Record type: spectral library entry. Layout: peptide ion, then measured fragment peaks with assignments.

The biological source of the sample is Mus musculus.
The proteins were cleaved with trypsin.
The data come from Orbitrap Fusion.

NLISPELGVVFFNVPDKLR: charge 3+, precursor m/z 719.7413
120.081 (rel. int. 440) (Imm-F)
125.060 (rel. int. 121)
131.070 (rel. int. 74)
133.086 (rel. int. 1000)
136.076 (rel. int. 82)
155.070 (rel. int. 309)
155.118 (rel. int. 86)
173.080 (rel. int. 147)
175.119 (rel. int. 73) (y1+)
177.112 (rel. int. 294)
183.111 (rel. int. 96)
200.140 (rel. int. 673) (a2+)
217.107 (rel. int. 72)
227.101 (rel. int. 116)
228.134 (rel. int. 354) (b2+)
267.149 (rel. int. 284)
276.512 (rel. int. 80)
287.147 (rel. int. 117)
295.144 (rel. int. 111)
314.134 (rel. int. 108) (internal SPE)
340.186 (rel. int. 77) (internal PEL)
341.218 (rel. int. 220) (b3+)
357.638 (rel. int. 71)
362.691 (rel. int. 80)
416.294 (rel. int. 140) (y3+)
427.225 (rel. int. 76)
428.244 (rel. int. 82)
457.775 (rel. int. 80)
501.492 (rel. int. 81)
512.155 (rel. int. 70)
515.414 (rel. int. 75)
525.206 (rel. int. 78)
583.311 (rel. int. 74)
628.379 (rel. int. 228) (y5+)
682.377 (rel. int. 78)
697.389 (rel. int. 82)
777.103 (rel. int. 70)
841.490 (rel. int. 136) (y7+)
865.485 (rel. int. 187) (y15++)
904.030 (rel. int. 76)
909.000 (rel. int. 148) (y16++)
914.537 (rel. int. 212)
915.557 (rel. int. 105)
921.232 (rel. int. 72)
966.055 (rel. int. 83)
976.527 (rel. int. 74)
988.551 (rel. int. 238) (y8+)
1017.041 (rel. int. 79)
1029.575 (rel. int. 138)
1108.814 (rel. int. 83)
1135.626 (rel. int. 414) (y9+)
1136.610 (rel. int. 110)
1137.634 (rel. int. 72)
1144.594 (rel. int. 138)
1229.424 (rel. int. 74)
1234.690 (rel. int. 350) (y10+)
1340.673 (rel. int. 116)
1376.665 (rel. int. 101)
1390.784 (rel. int. 226) (y12+)
1392.785 (rel. int. 86)
1438.566 (rel. int. 70)
1500.466 (rel. int. 70)
1689.537 (rel. int. 74)
1719.962 (rel. int. 74)
P(correct): 99%